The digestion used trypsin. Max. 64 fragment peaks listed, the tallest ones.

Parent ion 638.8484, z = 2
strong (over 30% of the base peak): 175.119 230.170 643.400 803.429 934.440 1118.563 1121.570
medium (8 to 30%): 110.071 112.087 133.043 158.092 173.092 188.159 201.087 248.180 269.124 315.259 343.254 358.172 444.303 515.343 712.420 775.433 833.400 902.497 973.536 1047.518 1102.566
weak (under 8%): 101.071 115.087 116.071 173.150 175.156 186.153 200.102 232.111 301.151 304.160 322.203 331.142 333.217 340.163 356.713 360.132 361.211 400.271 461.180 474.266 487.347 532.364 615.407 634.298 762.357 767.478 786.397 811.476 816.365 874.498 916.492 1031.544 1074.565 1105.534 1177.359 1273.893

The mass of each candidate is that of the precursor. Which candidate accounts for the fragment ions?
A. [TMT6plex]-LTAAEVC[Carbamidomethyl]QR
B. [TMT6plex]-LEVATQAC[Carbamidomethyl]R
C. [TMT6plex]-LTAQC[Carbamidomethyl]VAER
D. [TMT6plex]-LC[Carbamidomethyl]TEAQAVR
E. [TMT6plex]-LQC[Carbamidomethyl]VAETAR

Candidate C: [TMT6plex]-LTAQC[Carbamidomethyl]VAER. Matched b and y ions stand at 8 for A, 4 for B, 15 for C, 4 for D and 5 for E.

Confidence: 99%
Peaks accounted for: [(101.071, "Imm-Q"), (112.087, "Imm-R-NH3"), (133.043, "Imm-C(cam)"), (158.092, "y1-NH3"), (173.092, "int. TA"), (175.119, "y1"), (200.102, "int. AQ"), (201.087, "int. AE"), (230.170, "intact tag"), (301.151, "int. TAQ"), (304.160, "y2"), (315.259, "a1"), (331.142, "int. C[Carbamidomethyl]VA"), (343.254, "b1"), (358.172, "y3-NH3"), (360.132, "int. AQC[Carbamidomethyl]"), (444.303, "b2"), (461.180, "int. TAQC[Carbamidomethyl]"), (474.266, "y4"), (487.347, "a3"), (515.343, "b3"), (615.407, "a4"), (634.298, "y5"), (643.400, "b4"), (762.357, "y6"), (775.433, "a5"), (786.397, "b5-NH3"), (803.429, "b5"), (816.365, "y7-NH3"), (833.400, "y7"), (874.498, "a6"), (902.497, "b6"), (934.440, "y8"), (973.536, "b7"), (1102.566, "b8")]